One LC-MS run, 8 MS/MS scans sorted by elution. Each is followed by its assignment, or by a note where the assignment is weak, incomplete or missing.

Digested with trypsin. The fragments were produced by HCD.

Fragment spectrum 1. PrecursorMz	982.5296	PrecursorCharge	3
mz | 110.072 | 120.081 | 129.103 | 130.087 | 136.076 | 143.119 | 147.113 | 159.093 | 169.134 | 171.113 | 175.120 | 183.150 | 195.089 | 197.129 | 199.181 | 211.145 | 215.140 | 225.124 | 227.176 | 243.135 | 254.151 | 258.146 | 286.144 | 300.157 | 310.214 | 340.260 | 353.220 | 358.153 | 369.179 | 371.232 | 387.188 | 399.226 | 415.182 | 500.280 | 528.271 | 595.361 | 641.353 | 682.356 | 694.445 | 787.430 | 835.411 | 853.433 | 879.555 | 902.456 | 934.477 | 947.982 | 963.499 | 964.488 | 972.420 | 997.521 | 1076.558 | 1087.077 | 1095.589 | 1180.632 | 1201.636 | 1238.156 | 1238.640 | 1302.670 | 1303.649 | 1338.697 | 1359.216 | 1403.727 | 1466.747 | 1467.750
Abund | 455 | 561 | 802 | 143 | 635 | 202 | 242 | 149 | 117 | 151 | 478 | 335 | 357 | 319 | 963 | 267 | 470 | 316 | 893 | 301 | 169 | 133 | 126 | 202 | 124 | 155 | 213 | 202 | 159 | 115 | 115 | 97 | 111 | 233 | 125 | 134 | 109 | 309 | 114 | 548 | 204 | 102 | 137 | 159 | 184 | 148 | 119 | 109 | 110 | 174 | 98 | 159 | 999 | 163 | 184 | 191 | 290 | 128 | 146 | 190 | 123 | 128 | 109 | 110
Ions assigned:
y1 +K: 147.113
y4 +PQQ: 500.280
y6 +MR: 787.430
y7 +D: 902.456
y10 +SLV: 1201.636
y11 +H: 1338.697
y12 +Q: 1466.747
y16²⁺: 947.982
y17²⁺ +V: 997.521
y19²⁺ +PV: 1095.589
y21²⁺ +GI: 1180.632
y22²⁺ +N(+0.98): 1238.156
y23²⁺ +E: 1302.670
y24²⁺ +L: 1359.216
b2 +II: 227.176
b3 +L: 340.260
b6 +EN(+0.98)G: 641.353
y1-H2O: 129.103
y1-NH3: 130.087
y2-NH3: 258.146
y19-NH3²⁺: 1087.077
a2: 199.181
internal GI-CO: 143.119
internal PV-CO: 169.134
internal GI: 171.113
internal IP-CO: 183.150
internal PV: 197.129
internal IP: 211.145
internal LE-CO: 215.140
internal LE-H2O: 225.124
internal LE: 243.135
internal IPV: 310.214
internal LEN(+0.98)G: 415.182
immonium H: 110.072
y12 M+1: 1467.750
Rank 1: IILEN(+0.98)GIPVVSNQVQHSLVDMRPQQK as its M+2 isotope
Estimated probability: 0.90
Close rivals: none found

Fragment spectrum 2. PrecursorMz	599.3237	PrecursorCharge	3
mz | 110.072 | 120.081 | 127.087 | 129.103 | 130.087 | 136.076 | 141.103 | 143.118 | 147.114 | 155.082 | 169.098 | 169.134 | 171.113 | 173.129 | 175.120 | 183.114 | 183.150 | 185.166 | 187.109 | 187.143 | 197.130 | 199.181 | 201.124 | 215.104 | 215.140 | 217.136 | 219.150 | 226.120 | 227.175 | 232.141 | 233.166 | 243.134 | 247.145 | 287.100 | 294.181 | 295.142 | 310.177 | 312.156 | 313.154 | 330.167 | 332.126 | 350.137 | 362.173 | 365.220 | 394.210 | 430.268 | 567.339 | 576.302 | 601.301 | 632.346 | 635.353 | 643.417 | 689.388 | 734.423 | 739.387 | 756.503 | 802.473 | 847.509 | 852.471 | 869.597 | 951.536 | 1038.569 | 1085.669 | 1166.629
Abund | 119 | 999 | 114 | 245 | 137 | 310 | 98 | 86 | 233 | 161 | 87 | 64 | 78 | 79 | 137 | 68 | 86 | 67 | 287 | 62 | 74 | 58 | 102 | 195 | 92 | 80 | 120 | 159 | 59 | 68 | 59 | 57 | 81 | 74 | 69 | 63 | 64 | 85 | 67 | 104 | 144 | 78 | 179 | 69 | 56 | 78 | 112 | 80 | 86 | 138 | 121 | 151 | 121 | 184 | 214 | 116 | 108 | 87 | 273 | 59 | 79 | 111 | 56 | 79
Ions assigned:
y1 +R: 175.120
y2 +G: 232.141
y5 +VHV: 567.339
y7 +GD: 739.387
y8 +I: 852.471
y9 +V: 951.536
y10 +S: 1038.569
y12 +GA: 1166.629
y13²⁺ +P: 632.346
b2 +DV: 215.104
b3 +F: 362.173
a2: 187.109
internal APG: 226.120
internal PGAS: 313.154
immonium H: 110.072
immonium F: 120.081
Rank 1: DVFVAPGASVIGDVHVGR as its M+1 isotope
Estimated probability: 0.99
Close rivals: none found

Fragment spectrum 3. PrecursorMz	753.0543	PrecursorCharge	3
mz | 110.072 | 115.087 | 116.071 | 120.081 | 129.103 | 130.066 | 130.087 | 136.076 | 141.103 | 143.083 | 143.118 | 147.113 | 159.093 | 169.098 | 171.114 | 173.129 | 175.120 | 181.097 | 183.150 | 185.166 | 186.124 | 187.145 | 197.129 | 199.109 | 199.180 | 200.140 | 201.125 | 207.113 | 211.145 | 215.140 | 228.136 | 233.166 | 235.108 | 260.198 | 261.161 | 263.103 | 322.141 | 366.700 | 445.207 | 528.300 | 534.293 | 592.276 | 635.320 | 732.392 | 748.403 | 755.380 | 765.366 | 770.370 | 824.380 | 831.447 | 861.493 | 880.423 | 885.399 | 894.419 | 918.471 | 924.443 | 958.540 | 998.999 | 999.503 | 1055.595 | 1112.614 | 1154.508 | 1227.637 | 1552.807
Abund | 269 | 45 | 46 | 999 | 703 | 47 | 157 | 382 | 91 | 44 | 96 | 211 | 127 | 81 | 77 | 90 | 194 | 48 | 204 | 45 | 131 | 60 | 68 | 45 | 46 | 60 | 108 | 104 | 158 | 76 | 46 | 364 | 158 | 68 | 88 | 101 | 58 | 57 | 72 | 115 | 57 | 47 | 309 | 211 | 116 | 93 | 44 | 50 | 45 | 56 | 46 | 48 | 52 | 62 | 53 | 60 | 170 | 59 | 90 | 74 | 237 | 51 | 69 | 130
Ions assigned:
y1 +K: 147.113
y2 +L: 260.198
y3²⁺ +L: 187.145
b2 +AV: 171.114
b3 +G: 228.136
b16²⁺: 755.380
y1-H2O: 129.103
y1-NH3: 130.087
a2: 143.118
a3: 200.140
immonium H: 110.072
immonium Y: 136.076
Rank 1: AVGAPGHGAKLYDNSAMENLLK as its M+1 isotope
Estimated probability: 0.75
Close rivals: another sequence or form, 0.25

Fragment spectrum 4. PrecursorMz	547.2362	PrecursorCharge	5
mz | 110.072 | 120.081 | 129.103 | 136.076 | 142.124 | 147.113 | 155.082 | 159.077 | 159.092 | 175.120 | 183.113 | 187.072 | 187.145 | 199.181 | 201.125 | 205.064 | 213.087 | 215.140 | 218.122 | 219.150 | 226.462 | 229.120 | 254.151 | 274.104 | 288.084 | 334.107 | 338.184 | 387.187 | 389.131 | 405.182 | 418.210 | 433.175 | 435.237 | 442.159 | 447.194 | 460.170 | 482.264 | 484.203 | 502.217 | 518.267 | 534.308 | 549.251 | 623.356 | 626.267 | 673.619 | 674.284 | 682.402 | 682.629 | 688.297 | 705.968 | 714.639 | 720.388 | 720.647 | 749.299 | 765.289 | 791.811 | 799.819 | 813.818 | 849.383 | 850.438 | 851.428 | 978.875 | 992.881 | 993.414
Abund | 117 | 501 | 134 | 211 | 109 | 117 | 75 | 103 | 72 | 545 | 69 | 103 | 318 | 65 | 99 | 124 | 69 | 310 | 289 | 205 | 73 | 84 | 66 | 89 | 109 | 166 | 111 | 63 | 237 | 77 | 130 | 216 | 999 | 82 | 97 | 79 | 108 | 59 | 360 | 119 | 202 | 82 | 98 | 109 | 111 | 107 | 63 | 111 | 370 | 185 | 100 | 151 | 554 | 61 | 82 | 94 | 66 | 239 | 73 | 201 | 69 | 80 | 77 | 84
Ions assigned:
y1 +R: 175.120
y2 +Y: 338.184
y3 +P: 435.237
y3²⁺: 218.122
y4 +V: 534.308
y17³⁺: 688.297
y18³⁺ +P: 720.647
b2 +IT: 215.140
b4 +GD: 387.187
b5 +D: 502.217
y3-NH3: 418.210
b3-H2O: 254.151
b5-H2O: 484.203
a2: 187.145
internal PG: 155.082
internal TG: 159.077
internal DA: 187.072
internal EV-CO: 201.125
internal EV: 229.120
internal TGD: 274.104
internal GDD: 288.084
internal TGDD: 389.131
immonium H: 110.072
immonium F: 120.081
immonium Y: 136.076
immonium W: 159.092
Rank 1: ITGDDAPGETWHMVFSTEGEVPYR, carrying a calcium ion in place of two protons (+37.947 Da) at an undetermined site
Estimated probability: 0.40
Close rivals: another sequence or form, 0.60

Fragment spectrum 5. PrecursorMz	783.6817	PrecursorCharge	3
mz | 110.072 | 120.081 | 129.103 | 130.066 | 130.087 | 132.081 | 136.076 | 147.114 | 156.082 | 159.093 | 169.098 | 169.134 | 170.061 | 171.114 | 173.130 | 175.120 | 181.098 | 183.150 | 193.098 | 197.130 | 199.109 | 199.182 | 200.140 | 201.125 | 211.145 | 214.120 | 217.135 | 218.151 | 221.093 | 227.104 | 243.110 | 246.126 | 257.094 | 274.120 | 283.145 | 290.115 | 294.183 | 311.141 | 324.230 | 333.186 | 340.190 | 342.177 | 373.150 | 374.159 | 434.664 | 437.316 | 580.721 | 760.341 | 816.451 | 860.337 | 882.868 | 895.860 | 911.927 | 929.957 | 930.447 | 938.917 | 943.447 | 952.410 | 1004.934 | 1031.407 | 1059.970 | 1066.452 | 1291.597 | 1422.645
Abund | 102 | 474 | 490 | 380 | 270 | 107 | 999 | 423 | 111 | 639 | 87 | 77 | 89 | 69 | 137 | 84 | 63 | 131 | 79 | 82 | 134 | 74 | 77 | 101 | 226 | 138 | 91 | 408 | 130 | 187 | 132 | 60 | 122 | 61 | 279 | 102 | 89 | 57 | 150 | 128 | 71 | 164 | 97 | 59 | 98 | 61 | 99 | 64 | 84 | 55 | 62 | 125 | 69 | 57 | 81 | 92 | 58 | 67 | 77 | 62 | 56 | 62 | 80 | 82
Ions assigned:
y1 +K: 147.114
y2 +A: 218.151
y8: 816.451
y16²⁺: 938.917
b2 +VN: 214.120
b3 +Q: 342.177
b8: 1031.407
y1-H2O: 129.103
y1-NH3: 130.087
y2-H2O: 200.140
y2-NH3: 201.125
y18-NH3²⁺: 1059.970
immonium F: 120.081
immonium Y: 136.076
Rank 1: VNQMIEDYEPFEGEALLDAK with a potassium ion in place of a proton (+37.956 Da); the site is not settled
Estimated probability: 0.40
Close rivals: another sequence or form, 0.60

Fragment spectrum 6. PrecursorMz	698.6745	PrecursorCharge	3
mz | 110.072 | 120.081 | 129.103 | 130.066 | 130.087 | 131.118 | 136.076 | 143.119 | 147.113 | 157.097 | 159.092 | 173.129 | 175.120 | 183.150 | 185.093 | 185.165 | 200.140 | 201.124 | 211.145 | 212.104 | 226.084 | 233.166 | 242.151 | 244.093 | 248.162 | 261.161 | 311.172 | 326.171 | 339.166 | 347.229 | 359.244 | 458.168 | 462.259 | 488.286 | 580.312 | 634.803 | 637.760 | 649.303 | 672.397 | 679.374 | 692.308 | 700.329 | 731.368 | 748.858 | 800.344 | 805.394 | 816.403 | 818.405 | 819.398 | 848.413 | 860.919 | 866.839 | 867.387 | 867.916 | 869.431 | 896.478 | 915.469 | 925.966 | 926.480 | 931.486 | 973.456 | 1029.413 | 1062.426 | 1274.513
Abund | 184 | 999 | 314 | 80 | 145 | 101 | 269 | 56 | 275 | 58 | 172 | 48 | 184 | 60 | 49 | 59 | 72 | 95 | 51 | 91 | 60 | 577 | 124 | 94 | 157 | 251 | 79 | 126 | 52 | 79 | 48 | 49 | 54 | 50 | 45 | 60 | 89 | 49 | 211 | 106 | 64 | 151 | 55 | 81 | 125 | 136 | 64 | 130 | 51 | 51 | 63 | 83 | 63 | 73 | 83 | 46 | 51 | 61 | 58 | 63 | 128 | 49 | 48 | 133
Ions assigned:
y1 +R: 175.120
y3 +IA: 359.244
y4 +E: 488.286
y6 +NE: 731.368
y7 +S: 818.405
y8 +L: 931.486
y10²⁺ +WE(+21.98): 634.803
y11²⁺ +D: 692.308
y12²⁺ +L: 748.858
y13²⁺ +I: 805.394
y14²⁺ +Q: 869.431
y15²⁺ +L: 925.966
b2 +EN: 244.093
y14-NH3²⁺: 860.919
b2-H2O: 226.084
b3-H2O: 339.166
b5-H2O: 580.312
immonium W: 159.092
Rank 1: ENLQILDWELSNEEIAR, carrying a sodium ion in place of a proton (+21.982 Da) at an undetermined site
Estimated probability: 0.90
Close rivals: none found

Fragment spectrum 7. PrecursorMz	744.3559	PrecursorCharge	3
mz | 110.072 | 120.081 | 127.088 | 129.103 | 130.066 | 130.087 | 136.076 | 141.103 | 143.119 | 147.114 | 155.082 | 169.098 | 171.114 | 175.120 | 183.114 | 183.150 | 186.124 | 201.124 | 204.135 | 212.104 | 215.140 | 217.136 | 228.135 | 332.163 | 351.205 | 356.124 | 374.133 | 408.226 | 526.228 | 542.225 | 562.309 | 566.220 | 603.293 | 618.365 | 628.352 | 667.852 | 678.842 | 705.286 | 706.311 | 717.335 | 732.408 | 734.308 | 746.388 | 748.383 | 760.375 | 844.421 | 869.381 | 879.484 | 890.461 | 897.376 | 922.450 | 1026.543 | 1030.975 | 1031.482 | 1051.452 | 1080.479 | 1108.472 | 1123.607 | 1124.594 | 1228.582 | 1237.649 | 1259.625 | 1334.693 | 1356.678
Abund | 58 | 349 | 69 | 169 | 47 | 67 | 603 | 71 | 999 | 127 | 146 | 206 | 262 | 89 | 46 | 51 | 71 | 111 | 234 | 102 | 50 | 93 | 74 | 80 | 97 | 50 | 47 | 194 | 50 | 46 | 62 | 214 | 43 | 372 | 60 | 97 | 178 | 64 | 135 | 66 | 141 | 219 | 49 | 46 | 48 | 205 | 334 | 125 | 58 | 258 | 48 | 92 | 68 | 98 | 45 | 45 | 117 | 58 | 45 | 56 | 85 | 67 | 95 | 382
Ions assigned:
y1 +K: 147.114
y2 +G: 204.135
y3 +F: 351.205
y4 +G: 408.226
y6 +PL: 618.365
y7 +N: 732.408
y8 +F: 879.484
y9 +F: 1026.543
y10 +P: 1123.607
y10²⁺: 562.309
y12 +GG: 1237.649
y13 +P: 1334.693
y13²⁺: 667.852
y21²⁺: 1030.975
b2 +GL: 171.114
b3 +G: 228.135
b7: 566.220
b9 +PA: 734.308
b10 +Y: 897.376
b12 +PG: 1051.452
b13 +G: 1108.472
y1-H2O: 129.103
y1-NH3: 130.087
y2-H2O: 186.124
a2: 143.119
a10: 869.381
a13: 1080.479
internal PG-CO: 127.088
internal PA-CO: 141.103
internal PG: 155.082
internal PA: 169.098
internal NP: 212.104
internal PAY: 332.163
internal PFFNP: 603.293
immonium F: 120.081
immonium Y: 136.076
y21²⁺ M+1: 1031.482
Rank 1: GLGGSGDPAYPGGPFFNPLGFGK and a sodium ion in place of a proton (+21.982 Da), position not fixed by the fragments
Estimated probability: 0.90
Close rivals: none found

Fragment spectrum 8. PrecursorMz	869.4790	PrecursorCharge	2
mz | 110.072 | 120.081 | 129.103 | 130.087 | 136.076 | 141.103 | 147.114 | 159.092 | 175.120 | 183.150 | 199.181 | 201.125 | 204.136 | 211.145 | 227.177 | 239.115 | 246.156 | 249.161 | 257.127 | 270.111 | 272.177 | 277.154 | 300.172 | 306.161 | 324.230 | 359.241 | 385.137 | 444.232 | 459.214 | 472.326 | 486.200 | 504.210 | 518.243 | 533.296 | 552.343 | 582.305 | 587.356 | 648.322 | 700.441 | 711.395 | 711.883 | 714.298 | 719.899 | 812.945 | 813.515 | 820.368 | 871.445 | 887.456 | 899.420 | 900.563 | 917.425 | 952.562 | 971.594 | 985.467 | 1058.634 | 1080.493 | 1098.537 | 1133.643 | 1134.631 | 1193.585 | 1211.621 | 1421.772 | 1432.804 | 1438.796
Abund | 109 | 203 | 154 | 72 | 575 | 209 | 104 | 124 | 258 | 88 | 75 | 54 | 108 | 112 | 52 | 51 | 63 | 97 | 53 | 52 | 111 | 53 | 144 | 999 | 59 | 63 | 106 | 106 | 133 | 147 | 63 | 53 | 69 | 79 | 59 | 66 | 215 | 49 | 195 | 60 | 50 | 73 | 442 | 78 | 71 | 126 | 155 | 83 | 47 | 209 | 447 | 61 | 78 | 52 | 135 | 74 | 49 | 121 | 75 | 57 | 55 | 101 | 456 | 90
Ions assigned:
y1 +R: 175.120
y2 +M: 306.161
y4 +PD: 518.243
y7 +NVR: 887.456
y7²⁺: 444.232
y12: 1438.796
y12²⁺: 719.899
y13²⁺ +W: 812.945
b2 +IW: 300.172
b12: 1432.804
y8-NH3: 985.467
y9-NH3: 1098.537
y10-NH3: 1211.621
y12-NH3: 1421.772
a2: 272.177
internal PLL: 324.230
internal PLLLD: 552.343
immonium W: 159.092
Rank 1: IWPLLLDNVRPDMR
Estimated probability: 0.85
Close rivals: another sequence or form, 0.15